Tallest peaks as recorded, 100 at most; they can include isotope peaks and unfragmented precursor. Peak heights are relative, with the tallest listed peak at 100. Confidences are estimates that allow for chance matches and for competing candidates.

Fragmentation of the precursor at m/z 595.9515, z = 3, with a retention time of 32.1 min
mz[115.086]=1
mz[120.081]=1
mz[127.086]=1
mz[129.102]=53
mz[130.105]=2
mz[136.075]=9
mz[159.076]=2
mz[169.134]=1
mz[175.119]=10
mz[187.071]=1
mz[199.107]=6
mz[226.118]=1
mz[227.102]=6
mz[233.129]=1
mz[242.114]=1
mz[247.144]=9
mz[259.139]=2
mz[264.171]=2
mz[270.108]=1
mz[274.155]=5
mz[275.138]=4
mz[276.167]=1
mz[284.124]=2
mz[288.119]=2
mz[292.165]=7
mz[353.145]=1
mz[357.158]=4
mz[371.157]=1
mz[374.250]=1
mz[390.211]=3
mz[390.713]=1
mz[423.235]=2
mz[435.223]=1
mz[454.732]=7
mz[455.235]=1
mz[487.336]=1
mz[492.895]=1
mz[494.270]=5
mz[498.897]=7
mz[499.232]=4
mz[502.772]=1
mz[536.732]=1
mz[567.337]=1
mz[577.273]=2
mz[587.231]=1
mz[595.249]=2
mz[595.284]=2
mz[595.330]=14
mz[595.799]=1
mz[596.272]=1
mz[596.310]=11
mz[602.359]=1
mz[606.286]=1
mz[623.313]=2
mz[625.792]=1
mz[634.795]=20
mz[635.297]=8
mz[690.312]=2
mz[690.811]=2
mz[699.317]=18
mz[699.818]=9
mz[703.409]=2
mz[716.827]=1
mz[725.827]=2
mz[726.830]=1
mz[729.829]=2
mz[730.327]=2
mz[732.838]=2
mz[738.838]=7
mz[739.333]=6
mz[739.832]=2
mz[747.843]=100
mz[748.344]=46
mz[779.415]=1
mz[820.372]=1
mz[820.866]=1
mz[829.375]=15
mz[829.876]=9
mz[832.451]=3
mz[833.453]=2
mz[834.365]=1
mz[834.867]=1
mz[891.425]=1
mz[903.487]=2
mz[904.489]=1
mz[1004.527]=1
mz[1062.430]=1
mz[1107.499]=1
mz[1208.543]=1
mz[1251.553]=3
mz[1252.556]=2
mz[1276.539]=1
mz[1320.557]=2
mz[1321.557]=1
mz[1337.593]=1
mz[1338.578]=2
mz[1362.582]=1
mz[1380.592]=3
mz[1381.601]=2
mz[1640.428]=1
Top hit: KYPEGSSEEREAFTR
Certainty: 99%
Modified residues: none
Monoisotopic mass: 1784.8329 Da
Mass error: -0.2 ppm
Explained intensity: 70%
Backbone bonds with an ion: 12 of 14
Protein match: Protein-glutamine gamma-glutamyltransferase 2 (TGM2, P21980)
Position in protein: 444-458
Taxon: Homo sapiens
Neutral mass: 1784.833 Da
Stretches of unproven order: S6-E8
Annotation: F immonium (120.081), Y immonium (136.075), internal-EG-CO (159.076), y1 (175.119), internal-EG (187.071), internal-PE-CO (199.107), internal-PE (227.102), y2-NH3 (259.139), a2 (264.171), b2-H2O (274.155), b2-NH3 (275.138), y2 (276.167), internal-PEG (284.124), b2 (292.165), internal-PEGS (371.157), y6++ (390.211), y6++ isotope (390.713), y3 (423.235), y7++ (454.732), y7++ isotope (455.235), y4 (494.270), y13+++ (498.897), y13+++ isotope (499.232), internal-PEGSSE (587.231), y10++ (606.286), y5 (623.313), y11-H2O++ (625.792), y11++ (634.795), y11++ isotope (635.297), y12-H2O++ (690.312), y12-H2O++ isotope (690.811), y12++ (699.317), y12++ isotope (699.818), y13-H2O++ (738.838), y13-H2O++ isotope (739.333), y13-H2O++ 2nd isotope (739.832), y13++ (747.843), y13++ isotope (748.344), y6 (779.415), y14-H2O++ (820.372), y14-NH3++ (820.866), y14++ (829.375), y14++ isotope (829.876), y7-NH3 (891.425), y9-NH3 (1107.499), y11-NH3 (1251.553), y11-NH3 isotope (1252.556), y12-NH3 (1380.592), y12-NH3 isotope (1381.601)

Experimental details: The sample is from Homo sapiens. Experimental condition: clinical group: histologically normal; time: adult; material: gallbladder; extract: basic reversed-phase peptide fractionation; method: basic reversed-phase fractionation, LTQ Orbitrap Elite; fraction: 14. The spectra were recorded with HCD fragmentation.